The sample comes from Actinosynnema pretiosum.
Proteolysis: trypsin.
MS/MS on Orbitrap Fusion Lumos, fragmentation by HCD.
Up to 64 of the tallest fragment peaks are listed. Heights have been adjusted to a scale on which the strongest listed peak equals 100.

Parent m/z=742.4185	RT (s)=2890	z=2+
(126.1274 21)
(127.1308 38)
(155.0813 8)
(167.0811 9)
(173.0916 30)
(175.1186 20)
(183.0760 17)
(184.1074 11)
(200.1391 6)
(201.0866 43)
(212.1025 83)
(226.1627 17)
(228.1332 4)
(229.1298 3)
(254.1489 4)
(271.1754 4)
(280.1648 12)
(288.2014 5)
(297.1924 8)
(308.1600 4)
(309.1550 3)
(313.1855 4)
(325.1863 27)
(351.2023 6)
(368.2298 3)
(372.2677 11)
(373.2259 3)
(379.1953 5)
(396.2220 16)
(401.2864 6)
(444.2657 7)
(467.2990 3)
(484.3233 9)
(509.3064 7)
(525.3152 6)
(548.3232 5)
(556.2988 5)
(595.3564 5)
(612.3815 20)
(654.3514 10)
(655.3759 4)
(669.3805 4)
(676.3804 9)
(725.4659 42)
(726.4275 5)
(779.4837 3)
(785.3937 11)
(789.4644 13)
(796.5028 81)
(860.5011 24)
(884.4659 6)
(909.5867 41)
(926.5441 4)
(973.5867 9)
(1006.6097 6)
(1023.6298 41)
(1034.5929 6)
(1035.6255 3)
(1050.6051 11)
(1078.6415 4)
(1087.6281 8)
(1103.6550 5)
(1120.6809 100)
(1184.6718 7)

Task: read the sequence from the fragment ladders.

The precursor at m/z 742.4185, charge 2+, has a neutral mass of 1482.822 Da.

The y series is read from the C-terminus and starts from water plus a proton (19.018):
y1 175.1186: +156.1008 = R
y2 288.2014: +113.0828 = L/I
y3 401.2864: +113.0850 = L/I
y4 548.3232: +147.0368 = M(+15.99)
y5 676.3804: +128.0572 = Q
y6 789.4644: +113.0840 = L/I
y7 860.5011: +71.0367 = A
y8 973.5867: +113.0856 = L/I
y9 1087.6281: +114.0414 = N
y10 1184.6718: +97.0437 = P
The whole peptide (MH+) lies 299.16 above the last y ion, matching a gap that may be L/I + W (this step gives no order)

Together the steps give <gap 299.16>PNLALQM[Oxidation]LLR, with each open stretch written as its mass. L stands for leucine or isoleucine, which have the same mass.

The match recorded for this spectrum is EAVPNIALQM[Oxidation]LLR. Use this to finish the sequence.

299.16: EAV, 299.148 by calculation
The whole peptide comes to 1482.823 Da, against 1482.822 measured.

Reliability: confident
Fragment assignments:
| m/z | ion |
|---|---|
| 173.09 | a2 |
| 175.12 | y1 |
| 183.08 | b2-H2O |
| 201.09 | b2 |
| 271.18 | y2-NH3 |
| 288.20 | y2 |
| 313.19 | internal ALQ |
| 325.19 | internal PNI |
| 379.20 | b4-H2O |
| 396.22 | internal PNIA |
| 401.29 | y3 |
| 484.32 | y4-CH4SO |
| 509.31 | internal PNIAL |
| 548.32 | y4 |
| 612.38 | y5-CH4SO |
| 669.38 | y12-NH3^2+ |
| 676.38 | y5 |
| 725.47 | y6-CH4SO |
| 789.46 | y6 |
| 796.50 | y7-CH4SO |
| 860.50 | y7 |
| 909.59 | y8-CH4SO |
| 973.59 | y8 |
| 1023.63 | y9-CH4SO |
| 1087.63 | y9 |
| 1120.68 | y10-CH4SO |
| 1184.67 | y10 |